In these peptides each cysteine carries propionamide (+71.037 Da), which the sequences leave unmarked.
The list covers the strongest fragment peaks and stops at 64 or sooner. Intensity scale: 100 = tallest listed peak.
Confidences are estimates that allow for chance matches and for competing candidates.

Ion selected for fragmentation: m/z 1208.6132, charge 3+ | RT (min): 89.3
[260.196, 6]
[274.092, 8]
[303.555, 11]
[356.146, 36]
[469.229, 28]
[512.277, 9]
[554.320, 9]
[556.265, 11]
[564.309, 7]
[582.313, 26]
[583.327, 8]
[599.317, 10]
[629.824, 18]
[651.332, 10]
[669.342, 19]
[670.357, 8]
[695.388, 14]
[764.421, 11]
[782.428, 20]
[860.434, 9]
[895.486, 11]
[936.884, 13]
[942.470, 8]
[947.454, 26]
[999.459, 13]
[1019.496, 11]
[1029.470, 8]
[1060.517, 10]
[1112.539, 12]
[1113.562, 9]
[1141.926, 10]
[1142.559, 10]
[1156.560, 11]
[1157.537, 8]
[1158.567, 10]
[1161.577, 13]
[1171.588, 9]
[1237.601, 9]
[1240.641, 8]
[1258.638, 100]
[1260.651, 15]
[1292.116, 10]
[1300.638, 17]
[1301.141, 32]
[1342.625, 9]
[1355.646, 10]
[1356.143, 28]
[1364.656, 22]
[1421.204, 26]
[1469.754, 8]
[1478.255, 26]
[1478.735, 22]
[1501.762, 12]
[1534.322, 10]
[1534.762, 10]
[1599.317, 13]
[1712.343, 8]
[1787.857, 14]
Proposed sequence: LSPEELLLQWVNYHLTNAGWPTISNFSHDIK selected as M+1
Certainty: 60%
Next best: LSPEELLLQWVN(+0.98)YHLTNAGWPTISNFSHDIK [20%]; LSPEELLLQ(+0.98)WVNYHLTNAGWPTISNFSHDIK [10%]; another sequence or form [10%]
Fragment matches for the first candidate:
[260.196, 6] [y2]
[274.092, 8] [none]
[303.555, 11] [none]
[356.146, 36] [internal PEE]
[469.229, 28] [internal PEEL]
[512.277, 9] [y4]
[554.320, 9] [none]
[556.265, 11] [b5]
[564.309, 7] [none]
[582.313, 26] [internal PEELL]
[583.327, 8] [none]
[599.317, 10] [y5]
[629.824, 18] [y11^2+]
[651.332, 10] [b6-H2O]
[669.342, 19] [b6]
[670.357, 8] [none]
[695.388, 14] [none]
[764.421, 11] [b7-H2O]
[782.428, 20] [b7]
[860.434, 9] [y7]
[895.486, 11] [none]
[936.884, 13] [none]
[942.470, 8] [y17-NH3^2+]
[947.454, 26] [y8]
[999.459, 13] [none]
[1019.496, 11] [y18^2+]
[1029.470, 8] [none]
[1060.517, 10] [none]
[1112.539, 12] [none]
[1113.562, 9] [none]
[1141.926, 10] [none]
[1142.559, 10] [none]
[1156.560, 11] [none]
[1157.537, 8] [none]
[1158.567, 10] [none]
[1161.577, 13] [y10]
[1171.588, 9] [none]
[1237.601, 9] [none]
[1240.641, 8] [y11-H2O]
[1258.638, 100] [y11]
[1260.651, 15] [none]
[1292.116, 10] [y22-NH3^2+]
[1300.638, 17] [y22^2+]
[1301.141, 32] [y22^2+ iso1]
[1342.625, 9] [none]
[1355.646, 10] [y23-H2O^2+]
[1356.143, 28] [y23-NH3^2+]
[1364.656, 22] [y23^2+]
[1421.204, 26] [y24^2+]
[1469.754, 8] [none]
[1478.255, 26] [none]
[1478.735, 22] [none]
[1501.762, 12] [y13]
[1534.322, 10] [y26^2+]
[1534.762, 10] [none]
[1599.317, 13] [none]
[1712.343, 8] [none]
[1787.857, 14] [y16]

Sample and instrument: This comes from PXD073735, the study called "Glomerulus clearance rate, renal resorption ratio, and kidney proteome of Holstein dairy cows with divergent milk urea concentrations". The sample was obtained from Bos taurus. Sample details: strain: German Holstein; material: kidney cortex and medulla; medium: total mixed ration, 15% crude protein. Cleavage enzyme: trypsin. The mass spectrometer was Q Exactive HF.